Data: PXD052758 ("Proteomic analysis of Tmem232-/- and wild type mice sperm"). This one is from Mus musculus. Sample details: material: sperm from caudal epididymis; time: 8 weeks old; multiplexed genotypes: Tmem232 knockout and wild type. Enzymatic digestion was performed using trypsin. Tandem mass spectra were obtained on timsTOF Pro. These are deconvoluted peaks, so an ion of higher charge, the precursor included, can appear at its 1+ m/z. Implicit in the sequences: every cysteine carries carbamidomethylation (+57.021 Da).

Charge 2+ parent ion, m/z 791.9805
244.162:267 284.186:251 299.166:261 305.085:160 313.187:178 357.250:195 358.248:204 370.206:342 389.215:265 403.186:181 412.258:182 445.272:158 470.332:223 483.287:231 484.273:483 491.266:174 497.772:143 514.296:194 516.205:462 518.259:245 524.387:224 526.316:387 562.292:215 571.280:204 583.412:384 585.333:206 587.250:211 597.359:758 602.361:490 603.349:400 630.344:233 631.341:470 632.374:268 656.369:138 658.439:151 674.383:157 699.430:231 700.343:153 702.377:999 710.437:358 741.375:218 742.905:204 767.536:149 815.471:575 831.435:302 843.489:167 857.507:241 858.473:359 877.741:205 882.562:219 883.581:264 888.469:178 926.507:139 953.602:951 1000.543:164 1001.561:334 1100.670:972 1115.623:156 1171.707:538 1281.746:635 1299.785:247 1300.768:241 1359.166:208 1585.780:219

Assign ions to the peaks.
- 244.162: y2
- 313.187: internal-IQA
- 357.250: y3
- 370.206: internal-GIQA
- 412.258: b4
- 470.332: y4
- 483.287: b5
- 583.412: y5
- 767.536: y7
- 882.562: y8
- 953.602: y9
- 1000.543: b10
- 1100.670: y10
- 1171.707: y11
- 1281.746: y12-H2O

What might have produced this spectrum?
LGIQAFADALLIIPK (prob. 0.99)

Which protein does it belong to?
T-complex protein 1 subunit zeta-2 (Cct6b, Q61390), residues 435 to 449.

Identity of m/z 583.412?
The ion observed at m/z 583.412 is y5. It represents the last 5 residues (LIIPK), charge 1+.

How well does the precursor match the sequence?
By calculation the m/z is 791.9820, which means an error of -1.9 ppm.